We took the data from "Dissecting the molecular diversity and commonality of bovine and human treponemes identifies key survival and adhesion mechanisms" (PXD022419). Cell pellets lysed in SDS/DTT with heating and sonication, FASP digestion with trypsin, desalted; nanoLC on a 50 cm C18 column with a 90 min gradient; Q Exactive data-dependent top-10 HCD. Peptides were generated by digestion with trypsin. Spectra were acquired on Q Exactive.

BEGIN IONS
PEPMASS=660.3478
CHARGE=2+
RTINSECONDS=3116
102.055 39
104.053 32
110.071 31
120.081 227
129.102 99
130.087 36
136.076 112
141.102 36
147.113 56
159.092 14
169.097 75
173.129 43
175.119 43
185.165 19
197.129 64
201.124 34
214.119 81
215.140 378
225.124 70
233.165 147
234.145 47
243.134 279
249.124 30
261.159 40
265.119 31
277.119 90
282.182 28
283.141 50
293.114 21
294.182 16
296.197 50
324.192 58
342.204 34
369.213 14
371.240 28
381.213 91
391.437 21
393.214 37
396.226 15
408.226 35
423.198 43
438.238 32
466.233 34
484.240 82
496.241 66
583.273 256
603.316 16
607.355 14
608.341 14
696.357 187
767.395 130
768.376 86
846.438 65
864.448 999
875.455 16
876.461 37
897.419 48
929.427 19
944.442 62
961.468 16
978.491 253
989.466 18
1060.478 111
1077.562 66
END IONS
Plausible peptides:
1. ELVNPALSDFSK (confidence 99%)
Modified residues: none; Theoretical neutral mass: 1318.6769 Da; Mass error: +3.2 ppm; Matched intensity: 74%; Bonds covered: 10 of 11; Observed mass: 1318.681 Da
Explained peaks: {"y(8)": 864.448, "a(2)": 215.140, "b(2)": 243.134, "y(5)": 583.273, "y(9)": 978.491, "imm F": 120.081, "y(6)": 696.357, "y(7)": 767.395, "y(1)-H2O": 129.102, "y(3)": 381.213, "internal PALSD": 484.240, "internal VN": 214.119, "internal PA": 169.097, "b(2)-H2O": 225.124, "y(10)": 1077.562, "y(4)": 496.241, "y(8)-H2O": 846.438, "b(3)-H2O": 324.192, "y(1)": 147.113, "internal NPA": 283.141, "y(2)": 234.145, "internal LS-CO": 173.129, "a(1)": 102.055, "y(1)-NH3": 130.087, "internal PA-CO": 141.102, "internal LS": 201.124, "b(3)": 342.204, "b(4)-H2O": 438.238, "internal PAL": 282.182, "y(9)-NH3": 961.468, "internal NPAL": 396.226, "internal PALS": 369.213}